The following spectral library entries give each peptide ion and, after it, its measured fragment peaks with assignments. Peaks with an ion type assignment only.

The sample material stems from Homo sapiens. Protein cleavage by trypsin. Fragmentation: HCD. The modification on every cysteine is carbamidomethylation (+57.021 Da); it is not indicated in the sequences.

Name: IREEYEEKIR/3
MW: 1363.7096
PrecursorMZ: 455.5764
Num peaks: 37
136.076 810 Y immonium
175.119 371 y1
208.653 49 y3²⁺
253.166 133 b2-NH3
264.168 264 y4-H2O²⁺
264.642 58 b4²⁺
265.118 34 internal-EY-CO
270.192 87 b2
271.176 54 y2-NH3
273.174 37 y4²⁺
288.202 397 y2
293.113 32 internal-EY
328.689 100 y5-H2O²⁺
382.208 35 b3-NH3
399.234 118 b3
399.270 62 y3-NH3
416.297 519 y3
419.226 47 y6²⁺
449.572 148 prec-H2O³⁺
500.281 245 a4
511.250 48 b4-NH3
527.327 80 y4-H2O
528.277 999 b4
528.310 55 y4-NH3
545.339 610 y4
617.805 58 y9-NH3²⁺
626.318 86 y9²⁺
656.370 157 y5-H2O
663.345 194 a5
673.328 40 b5-H2O
674.382 339 y5
691.340 475 b5
792.387 203 a6
820.382 294 b6
837.446 52 y6
921.431 94 a7
949.421 52 b7
Estimated confidence: confident, 99%

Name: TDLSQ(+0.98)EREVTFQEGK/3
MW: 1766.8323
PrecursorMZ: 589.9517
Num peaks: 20
120.081 107 F immonium
129.103 405 y1-H2O
130.087 70 y1-NH3
147.113 153 y1
186.123 106 y2-H2O
189.087 536 a2
199.071 56 b2-H2O
204.134 633 y2
217.082 651 b2
312.155 111 b3-H2O
315.166 334 y3-H2O
330.166 88 b3
333.178 142 y3
444.212 87 y4-NH3
608.298 84 y5
611.811 96 y10²⁺
709.351 93 y6
719.842 804 y12²⁺
776.388 870 y13²⁺
776.886 999 y13²⁺ isotope
Estimated confidence: confident, 98%